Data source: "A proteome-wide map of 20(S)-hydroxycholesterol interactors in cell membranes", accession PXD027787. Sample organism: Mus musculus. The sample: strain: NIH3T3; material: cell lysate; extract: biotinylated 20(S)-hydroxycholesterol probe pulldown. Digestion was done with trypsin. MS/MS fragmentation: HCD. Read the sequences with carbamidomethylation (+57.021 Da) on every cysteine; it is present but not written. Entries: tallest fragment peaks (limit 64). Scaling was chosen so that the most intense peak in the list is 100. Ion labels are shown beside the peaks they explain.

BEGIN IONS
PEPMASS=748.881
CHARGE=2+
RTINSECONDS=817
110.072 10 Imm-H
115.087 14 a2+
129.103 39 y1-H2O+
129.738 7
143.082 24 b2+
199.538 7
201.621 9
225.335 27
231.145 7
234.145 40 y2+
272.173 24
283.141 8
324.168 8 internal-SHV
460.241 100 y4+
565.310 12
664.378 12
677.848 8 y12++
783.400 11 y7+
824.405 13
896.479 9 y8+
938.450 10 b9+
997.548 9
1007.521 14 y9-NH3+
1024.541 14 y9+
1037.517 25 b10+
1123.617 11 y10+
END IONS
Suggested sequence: AAACVQLSHVPESK (very high)
Modified residues: only the fixed ones; Calculated monoisotopic mass: 1495.7453 Da; Share of listed intensity explained: 71%; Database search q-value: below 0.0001; Source protein: AHNAK nucleoprotein 2 (Ahnak2, A0A7N9VR94); Precursor neutral mass: 1495.747 Da; Order taken from the database: A3-C4, S8-H9, P11-E12, S13-K14